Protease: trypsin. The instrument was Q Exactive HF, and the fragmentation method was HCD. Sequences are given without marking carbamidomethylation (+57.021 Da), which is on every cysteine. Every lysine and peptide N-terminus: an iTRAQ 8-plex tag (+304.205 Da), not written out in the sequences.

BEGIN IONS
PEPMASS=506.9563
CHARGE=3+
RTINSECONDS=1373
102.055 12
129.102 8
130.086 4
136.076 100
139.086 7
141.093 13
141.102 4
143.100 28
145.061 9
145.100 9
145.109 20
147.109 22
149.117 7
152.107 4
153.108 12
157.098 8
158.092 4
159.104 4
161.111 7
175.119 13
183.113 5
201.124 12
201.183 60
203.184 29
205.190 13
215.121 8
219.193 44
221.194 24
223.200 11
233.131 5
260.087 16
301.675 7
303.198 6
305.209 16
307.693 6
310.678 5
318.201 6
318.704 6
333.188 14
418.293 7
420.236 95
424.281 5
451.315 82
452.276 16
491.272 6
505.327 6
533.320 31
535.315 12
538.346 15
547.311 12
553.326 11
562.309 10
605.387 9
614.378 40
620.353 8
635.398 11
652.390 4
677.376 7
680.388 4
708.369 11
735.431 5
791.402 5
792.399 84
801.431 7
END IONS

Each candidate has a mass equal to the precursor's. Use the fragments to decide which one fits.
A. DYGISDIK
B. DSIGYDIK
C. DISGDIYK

(C)

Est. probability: 0.99
Annotated peaks:
  136.076 Y immonium
  145.061 SG internal
  183.113 IS-H2O internal
  201.124 IS internal
  260.087 SGD internal
  305.209 whole tag
  307.693 y2++
  420.236 b1
  451.315 y1
  505.327 a2
  533.320 b2
  614.378 y2
  620.353 b3
  677.376 b4
  792.399 b5